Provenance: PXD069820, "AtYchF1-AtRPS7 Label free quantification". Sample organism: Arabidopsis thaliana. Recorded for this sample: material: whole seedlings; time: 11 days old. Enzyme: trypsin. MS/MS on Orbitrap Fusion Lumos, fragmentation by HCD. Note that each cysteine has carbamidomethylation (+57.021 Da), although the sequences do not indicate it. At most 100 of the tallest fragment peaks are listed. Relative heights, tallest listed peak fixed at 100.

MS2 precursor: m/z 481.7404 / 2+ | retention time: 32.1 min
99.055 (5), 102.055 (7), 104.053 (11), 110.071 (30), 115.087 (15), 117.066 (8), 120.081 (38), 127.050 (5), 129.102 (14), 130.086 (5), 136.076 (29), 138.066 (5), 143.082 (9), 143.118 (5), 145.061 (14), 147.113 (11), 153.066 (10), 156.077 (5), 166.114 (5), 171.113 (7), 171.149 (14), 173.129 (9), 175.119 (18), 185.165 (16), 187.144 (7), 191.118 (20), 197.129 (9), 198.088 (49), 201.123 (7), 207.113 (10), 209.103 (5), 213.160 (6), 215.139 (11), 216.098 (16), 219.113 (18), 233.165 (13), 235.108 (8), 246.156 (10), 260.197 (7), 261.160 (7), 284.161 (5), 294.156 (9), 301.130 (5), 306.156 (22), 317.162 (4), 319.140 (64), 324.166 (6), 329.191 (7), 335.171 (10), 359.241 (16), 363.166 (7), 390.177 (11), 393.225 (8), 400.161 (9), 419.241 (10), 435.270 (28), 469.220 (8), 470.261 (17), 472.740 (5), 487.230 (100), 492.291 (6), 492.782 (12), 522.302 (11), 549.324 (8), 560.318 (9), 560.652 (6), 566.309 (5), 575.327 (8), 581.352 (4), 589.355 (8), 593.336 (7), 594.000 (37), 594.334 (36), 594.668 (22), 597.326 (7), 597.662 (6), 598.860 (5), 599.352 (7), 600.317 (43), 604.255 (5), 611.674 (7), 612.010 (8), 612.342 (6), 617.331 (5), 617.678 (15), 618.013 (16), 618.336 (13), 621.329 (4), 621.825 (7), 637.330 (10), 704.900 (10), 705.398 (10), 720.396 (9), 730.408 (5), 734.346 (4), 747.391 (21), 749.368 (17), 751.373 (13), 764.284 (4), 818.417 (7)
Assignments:
mz,ion
319.140,y2 +HY
390.177,y3 +A
487.230,y4 +P
600.317,y5 +L
818.417,y7 +AF
145.061,b2 +GS
216.098,b3 +A
363.166,b4 +F
301.130,y2-H2O
469.220,y4-H2O
127.050,b2-H2O
198.088,b3-H2O
117.066,a2
335.171,a4
472.740,prec-H2O++
306.156,int PAH
419.241,int LPAH
110.071,immonium H
120.081,immonium F
136.076,immonium Y
Putative peptide: GSAFLPAHY [very high, 99%]
Modified residues: none | Monoisotopic mass: 961.4658 Da | Share of listed intensity explained: 37% | Cleavages seen: 6 of 8 | Order not shown by the fragments: G1-S2, H8-Y9